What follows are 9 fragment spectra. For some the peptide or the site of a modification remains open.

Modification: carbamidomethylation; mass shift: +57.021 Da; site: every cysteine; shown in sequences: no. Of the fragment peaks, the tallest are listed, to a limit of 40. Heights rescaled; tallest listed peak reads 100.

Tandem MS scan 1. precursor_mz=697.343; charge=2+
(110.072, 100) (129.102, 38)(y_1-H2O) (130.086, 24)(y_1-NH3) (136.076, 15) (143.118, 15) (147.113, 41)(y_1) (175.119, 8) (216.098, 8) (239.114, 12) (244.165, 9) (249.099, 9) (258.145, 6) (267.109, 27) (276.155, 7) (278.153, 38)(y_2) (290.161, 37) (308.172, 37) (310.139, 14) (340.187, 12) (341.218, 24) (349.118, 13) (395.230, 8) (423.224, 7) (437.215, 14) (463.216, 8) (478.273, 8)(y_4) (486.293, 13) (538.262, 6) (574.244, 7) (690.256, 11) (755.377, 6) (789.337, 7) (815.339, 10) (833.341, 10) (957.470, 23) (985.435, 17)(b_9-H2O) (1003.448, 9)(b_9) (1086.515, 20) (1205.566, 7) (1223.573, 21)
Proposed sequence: KPAKCESDSLMK
Certainty: strong, 90%

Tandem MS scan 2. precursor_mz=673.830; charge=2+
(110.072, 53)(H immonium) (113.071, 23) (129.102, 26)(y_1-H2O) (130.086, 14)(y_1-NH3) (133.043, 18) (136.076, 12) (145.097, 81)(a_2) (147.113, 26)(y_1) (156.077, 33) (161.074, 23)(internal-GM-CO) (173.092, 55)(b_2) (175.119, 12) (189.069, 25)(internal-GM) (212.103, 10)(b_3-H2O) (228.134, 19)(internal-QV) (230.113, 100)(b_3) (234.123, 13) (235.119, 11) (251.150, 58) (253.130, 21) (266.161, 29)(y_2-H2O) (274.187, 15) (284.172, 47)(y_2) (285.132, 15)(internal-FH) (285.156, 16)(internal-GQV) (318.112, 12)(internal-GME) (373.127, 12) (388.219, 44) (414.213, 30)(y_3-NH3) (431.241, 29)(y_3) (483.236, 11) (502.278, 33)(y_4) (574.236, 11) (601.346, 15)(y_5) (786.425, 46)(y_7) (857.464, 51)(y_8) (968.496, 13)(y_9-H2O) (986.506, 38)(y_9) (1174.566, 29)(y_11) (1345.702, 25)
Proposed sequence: TAGMEAGQVAFHK
Certainty: very strong, 99%

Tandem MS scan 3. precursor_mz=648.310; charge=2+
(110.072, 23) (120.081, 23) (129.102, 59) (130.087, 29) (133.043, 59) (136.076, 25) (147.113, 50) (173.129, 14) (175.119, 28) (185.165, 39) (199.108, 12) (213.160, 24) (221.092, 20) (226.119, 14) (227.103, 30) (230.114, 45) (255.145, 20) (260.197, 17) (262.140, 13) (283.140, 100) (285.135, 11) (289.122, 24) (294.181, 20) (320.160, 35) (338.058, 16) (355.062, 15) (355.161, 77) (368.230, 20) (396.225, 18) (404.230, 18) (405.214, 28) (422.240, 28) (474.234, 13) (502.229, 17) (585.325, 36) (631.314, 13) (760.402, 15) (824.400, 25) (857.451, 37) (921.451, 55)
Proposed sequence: unidentified

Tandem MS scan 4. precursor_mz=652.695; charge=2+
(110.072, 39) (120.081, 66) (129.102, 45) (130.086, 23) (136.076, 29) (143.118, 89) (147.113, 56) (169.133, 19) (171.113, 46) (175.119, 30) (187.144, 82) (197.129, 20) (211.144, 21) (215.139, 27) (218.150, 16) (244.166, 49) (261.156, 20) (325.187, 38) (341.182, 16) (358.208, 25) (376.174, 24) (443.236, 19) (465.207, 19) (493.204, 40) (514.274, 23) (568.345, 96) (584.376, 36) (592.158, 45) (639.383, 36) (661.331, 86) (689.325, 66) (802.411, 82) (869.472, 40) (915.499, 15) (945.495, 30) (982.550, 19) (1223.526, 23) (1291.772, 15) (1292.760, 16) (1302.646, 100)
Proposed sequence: unidentified

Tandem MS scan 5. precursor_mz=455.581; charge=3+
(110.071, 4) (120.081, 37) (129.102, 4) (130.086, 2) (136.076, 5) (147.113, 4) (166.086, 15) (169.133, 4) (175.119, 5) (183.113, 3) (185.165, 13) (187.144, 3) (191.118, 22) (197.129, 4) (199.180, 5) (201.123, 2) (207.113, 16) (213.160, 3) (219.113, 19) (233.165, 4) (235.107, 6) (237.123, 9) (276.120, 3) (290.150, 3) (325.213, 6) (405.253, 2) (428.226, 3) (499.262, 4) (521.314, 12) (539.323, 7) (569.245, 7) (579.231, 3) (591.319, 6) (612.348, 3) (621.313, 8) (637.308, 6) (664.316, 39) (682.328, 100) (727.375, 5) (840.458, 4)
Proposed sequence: not identified

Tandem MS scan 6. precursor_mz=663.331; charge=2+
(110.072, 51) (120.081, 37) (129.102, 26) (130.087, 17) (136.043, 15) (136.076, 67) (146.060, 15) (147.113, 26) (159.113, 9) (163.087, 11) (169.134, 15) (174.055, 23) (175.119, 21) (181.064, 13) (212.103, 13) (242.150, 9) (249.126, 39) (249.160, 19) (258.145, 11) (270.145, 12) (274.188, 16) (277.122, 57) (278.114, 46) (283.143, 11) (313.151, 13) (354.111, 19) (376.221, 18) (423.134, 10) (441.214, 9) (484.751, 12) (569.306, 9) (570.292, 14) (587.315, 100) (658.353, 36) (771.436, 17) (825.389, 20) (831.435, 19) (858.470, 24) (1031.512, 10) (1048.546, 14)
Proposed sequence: none found

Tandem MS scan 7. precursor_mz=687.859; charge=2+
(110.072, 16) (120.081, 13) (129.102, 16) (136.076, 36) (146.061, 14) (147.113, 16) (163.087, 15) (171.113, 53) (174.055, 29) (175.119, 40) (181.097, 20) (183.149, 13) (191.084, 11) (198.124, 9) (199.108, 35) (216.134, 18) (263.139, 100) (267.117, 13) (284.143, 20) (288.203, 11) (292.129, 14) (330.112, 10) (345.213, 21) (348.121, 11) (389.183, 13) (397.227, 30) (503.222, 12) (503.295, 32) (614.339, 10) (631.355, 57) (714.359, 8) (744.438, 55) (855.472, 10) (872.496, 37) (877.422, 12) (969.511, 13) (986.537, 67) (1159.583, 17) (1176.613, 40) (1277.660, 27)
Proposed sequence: unidentified

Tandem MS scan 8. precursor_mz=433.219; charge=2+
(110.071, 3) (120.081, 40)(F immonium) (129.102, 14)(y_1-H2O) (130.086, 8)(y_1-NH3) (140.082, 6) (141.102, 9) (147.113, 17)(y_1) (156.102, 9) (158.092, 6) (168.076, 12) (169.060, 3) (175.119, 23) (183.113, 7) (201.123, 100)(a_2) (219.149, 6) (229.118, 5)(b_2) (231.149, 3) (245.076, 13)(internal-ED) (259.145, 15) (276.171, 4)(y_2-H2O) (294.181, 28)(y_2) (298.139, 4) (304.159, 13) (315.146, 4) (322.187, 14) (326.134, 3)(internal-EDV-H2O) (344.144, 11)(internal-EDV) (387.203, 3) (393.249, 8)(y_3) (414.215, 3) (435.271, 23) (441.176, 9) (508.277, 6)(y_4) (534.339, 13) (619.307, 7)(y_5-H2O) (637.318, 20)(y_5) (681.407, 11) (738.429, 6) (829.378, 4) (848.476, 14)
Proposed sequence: DIEDVFK
Certainty: strong, 90%

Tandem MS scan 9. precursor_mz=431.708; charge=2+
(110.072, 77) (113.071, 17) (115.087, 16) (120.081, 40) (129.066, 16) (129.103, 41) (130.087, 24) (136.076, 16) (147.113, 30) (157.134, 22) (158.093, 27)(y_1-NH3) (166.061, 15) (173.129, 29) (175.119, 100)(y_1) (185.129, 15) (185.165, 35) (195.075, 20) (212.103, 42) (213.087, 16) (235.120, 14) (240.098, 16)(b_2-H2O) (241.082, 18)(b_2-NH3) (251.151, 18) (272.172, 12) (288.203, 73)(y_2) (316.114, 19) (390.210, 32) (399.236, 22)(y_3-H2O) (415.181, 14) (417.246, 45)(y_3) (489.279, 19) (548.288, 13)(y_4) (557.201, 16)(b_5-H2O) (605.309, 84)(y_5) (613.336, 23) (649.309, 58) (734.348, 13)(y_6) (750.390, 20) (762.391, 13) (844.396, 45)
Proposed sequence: QEGMEIR
Certainty: very strong, 98%

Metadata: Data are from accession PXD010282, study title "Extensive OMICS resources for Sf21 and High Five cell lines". The study's record names Spodoptera frugiperda and Trichoplusia ni. Protein digestion was performed with trypsin. The peak lists were processed by MaxQuant, which moves fragments of known charge to their 1+ m/z.